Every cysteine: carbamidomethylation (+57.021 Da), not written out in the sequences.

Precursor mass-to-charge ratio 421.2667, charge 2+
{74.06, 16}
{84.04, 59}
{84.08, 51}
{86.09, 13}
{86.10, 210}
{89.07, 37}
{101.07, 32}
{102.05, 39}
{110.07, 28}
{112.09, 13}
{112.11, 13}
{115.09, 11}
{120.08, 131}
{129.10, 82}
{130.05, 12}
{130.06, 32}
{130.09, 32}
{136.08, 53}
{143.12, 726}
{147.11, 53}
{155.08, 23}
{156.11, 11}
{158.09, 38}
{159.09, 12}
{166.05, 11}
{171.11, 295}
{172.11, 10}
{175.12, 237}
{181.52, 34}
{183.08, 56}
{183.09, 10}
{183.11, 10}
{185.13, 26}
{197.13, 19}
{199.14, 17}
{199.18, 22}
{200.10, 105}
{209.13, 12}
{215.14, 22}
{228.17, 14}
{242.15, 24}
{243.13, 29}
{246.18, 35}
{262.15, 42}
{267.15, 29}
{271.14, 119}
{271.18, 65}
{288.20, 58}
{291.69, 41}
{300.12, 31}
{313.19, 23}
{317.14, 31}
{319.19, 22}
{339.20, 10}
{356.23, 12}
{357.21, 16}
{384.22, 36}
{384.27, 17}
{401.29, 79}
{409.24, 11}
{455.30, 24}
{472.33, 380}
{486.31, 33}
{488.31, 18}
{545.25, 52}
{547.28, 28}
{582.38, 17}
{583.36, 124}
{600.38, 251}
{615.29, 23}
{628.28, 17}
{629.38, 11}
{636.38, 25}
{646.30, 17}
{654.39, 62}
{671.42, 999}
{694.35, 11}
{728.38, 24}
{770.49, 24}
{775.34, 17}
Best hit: AVAQALLR
Chance of being right: 99%
Also possible: -
Modified residues: none
Molecular formula: C37H68N12O10
Precursor error: +0.8 ppm
Matched intensity: 73%
Bond coverage: 7 of 7
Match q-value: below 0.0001
Species: Toxoplasma gondii
Observed mass: 840.519 Da
Order taken from the database: none
Peak annotations:
- immonium Q-NH3, 84.04
- immonium L/I, 86.10
- immonium Q, 101.07
- immonium R-NH3, 112.09
- a2, 143.12
- y1-NH3, 158.09
- b2, 171.11
- internal AQ-CO, 172.11
- y1, 175.12
- internal AL, 185.13
- internal AQ, 200.10
- b3, 242.15
- internal AQA, 271.14
- y2-NH3, 271.18
- y2, 288.20
- internal QAL, 313.19
- internal AQAL, 384.22
- y3, 401.29
- y4-NH3, 455.30
- y4, 472.33
- y5-NH3, 583.36
- y5, 600.38
- y6-NH3, 654.39
- y6, 671.42
- y7, 770.49

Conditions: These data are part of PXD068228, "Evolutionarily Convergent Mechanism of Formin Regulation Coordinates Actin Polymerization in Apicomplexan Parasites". In terms of species, the sample is from Toxoplasma gondii ME49. Sample conditions: strain: ME49; extract: in-gel tryptic digest. Proteolytic enzyme: trypsin. The mass spectrometer was Orbitrap Eclipse.